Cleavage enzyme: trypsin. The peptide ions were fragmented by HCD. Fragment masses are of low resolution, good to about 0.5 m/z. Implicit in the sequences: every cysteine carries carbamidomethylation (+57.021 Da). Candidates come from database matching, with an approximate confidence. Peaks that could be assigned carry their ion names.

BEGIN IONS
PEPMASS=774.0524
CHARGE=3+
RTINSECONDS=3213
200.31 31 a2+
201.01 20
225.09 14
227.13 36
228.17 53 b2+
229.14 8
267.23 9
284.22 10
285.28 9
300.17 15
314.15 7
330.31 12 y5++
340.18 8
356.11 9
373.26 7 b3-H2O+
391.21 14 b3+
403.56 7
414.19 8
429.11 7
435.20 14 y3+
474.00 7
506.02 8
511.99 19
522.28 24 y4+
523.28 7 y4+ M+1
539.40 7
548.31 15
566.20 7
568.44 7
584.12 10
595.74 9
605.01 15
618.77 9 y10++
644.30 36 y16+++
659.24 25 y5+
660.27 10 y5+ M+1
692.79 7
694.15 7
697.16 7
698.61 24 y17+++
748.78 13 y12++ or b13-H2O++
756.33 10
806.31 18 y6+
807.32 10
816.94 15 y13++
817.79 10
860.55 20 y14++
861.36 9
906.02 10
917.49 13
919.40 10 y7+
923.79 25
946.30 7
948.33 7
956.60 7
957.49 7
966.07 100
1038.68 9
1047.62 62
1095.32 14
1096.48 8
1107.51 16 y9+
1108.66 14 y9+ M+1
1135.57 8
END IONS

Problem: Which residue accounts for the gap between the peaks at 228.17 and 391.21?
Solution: The separation is 163.04, consistent with tyrosine (Y) at residue mass 163.06.

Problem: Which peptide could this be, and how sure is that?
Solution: NIYPLSHMQEGMLFHSFLR (confidence 99%)

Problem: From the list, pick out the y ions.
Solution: y3, y4, y5, y6, y7, y9, y10, y13, y14, y16 and y17.